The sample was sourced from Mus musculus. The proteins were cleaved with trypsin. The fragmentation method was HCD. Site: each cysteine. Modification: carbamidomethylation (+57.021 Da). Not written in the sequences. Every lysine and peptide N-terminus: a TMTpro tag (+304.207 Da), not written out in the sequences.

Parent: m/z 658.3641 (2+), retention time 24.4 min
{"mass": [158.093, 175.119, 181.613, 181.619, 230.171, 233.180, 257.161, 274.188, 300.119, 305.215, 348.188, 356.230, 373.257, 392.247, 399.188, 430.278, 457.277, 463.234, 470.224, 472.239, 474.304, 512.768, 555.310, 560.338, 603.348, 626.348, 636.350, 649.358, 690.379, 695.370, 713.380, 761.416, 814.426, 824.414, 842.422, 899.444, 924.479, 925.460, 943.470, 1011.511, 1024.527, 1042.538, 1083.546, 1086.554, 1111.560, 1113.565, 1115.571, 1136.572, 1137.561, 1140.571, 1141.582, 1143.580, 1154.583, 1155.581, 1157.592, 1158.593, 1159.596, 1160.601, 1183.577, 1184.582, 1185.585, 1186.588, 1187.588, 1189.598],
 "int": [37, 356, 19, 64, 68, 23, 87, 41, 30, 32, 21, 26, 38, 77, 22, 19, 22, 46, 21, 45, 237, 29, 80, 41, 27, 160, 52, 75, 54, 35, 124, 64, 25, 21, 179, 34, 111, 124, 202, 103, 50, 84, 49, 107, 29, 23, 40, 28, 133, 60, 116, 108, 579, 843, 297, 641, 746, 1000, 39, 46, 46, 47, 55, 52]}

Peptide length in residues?
The peptide is 9 residues long.

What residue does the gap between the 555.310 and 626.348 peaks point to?
The observed gap, 71.038, agrees with the residue mass of alanine (A), 71.037.

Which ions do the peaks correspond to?
175.119 is y1 +R, 274.188 is y2 +V, 373.257 is y3 +V, 474.304 is y4 +T, 603.348 is y5 +E, 690.379 is y6 +S, 761.416 is y7 +A, 924.479 is y8 +Y, 392.247 is b1 +S, 555.310 is b2 +Y, 626.348 is b3 +A, 713.380 is b4 +S, 842.422 is b5 +E, 943.470 is b6 +T, 1042.538 is b7 +V, 158.093 is y1-17, 257.161 is y2-17, 356.230 is y3-17, 457.277 is y4-17, 695.370 is b4-18, 824.414 is b5-18, 925.460 is b6-18, 1024.527 is b7-18, 814.426 is a5, 649.358 is precursor-18^2, 305.215 is cleaved tag

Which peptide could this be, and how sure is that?
SYASETVVR
Certainty: 99%
Also possible: none

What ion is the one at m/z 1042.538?
It is b7 at m/z 1042.538: the first 7 residues (SYASETV), charge 1+.